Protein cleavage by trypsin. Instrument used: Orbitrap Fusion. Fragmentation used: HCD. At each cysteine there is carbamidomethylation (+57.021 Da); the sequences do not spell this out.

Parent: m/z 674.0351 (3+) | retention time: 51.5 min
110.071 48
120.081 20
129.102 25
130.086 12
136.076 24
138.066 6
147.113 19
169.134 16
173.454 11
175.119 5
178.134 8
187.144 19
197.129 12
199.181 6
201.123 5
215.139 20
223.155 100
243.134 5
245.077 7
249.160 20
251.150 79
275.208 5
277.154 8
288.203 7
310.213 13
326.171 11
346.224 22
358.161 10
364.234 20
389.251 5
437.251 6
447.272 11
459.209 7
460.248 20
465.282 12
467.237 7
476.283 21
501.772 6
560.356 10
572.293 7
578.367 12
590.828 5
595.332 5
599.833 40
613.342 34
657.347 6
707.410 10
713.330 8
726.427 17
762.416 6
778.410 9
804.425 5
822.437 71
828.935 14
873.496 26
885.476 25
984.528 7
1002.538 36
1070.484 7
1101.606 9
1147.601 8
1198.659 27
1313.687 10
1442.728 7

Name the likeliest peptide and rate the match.
#1 HIITIEDPVEFIHSNKK: very strong, 99%

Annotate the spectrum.
110.071 imm. H | 120.081 imm. F | 129.102 y1-H2O+ | 130.086 y1-NH3+ | 147.113 y1+ | 169.134 int. PV-CO | 187.144 int. IT-CO | 197.129 int. PV | 215.139 int. IT | 223.155 a2+ | 243.134 int. IE | 245.077 int. ED | 251.150 b2+ | 275.208 y2+ | 326.171 int. PVE | 346.224 b3-H2O+ | 358.161 int. IED | 364.234 b3+ | 389.251 y3+ | 437.251 y7++ | 447.272 b4-H2O+ | 459.209 int. TIED | 460.248 b8++ | 465.282 b4+ | 467.237 int. HSNK | 476.283 y4+ | 501.772 y8++ | 560.356 b5-H2O+ | 578.367 b5+ | 590.828 y10-H2O++ | 595.332 y5-H2O+ | 599.833 y10++ | 613.342 y5+ | 657.347 y11++ | 707.410 b6+ | 726.427 y6+ | 778.410 y13++ | 804.425 b7-H2O+ | 822.437 b7+ | 828.935 y14++ | 873.496 y7+ | 885.476 y15++ | 984.528 y8-H2O+ | 1002.538 y8+ | 1101.606 y9+ | 1147.601 b10+ | 1198.659 y10+ | 1313.687 y11+ | 1442.728 y12+

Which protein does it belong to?
Twitching motility protein PilT (pilT, A0AA86E1R3, Sulfurospirillum multivorans), residues 158 to 174.

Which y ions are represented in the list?
y1, y2, y3, y4, y5, y6, y7, y8, y9, y10, y11, y12, y13, y14 and y15.

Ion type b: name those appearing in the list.
b2, b3, b4, b5, b6, b7, b8 and b10.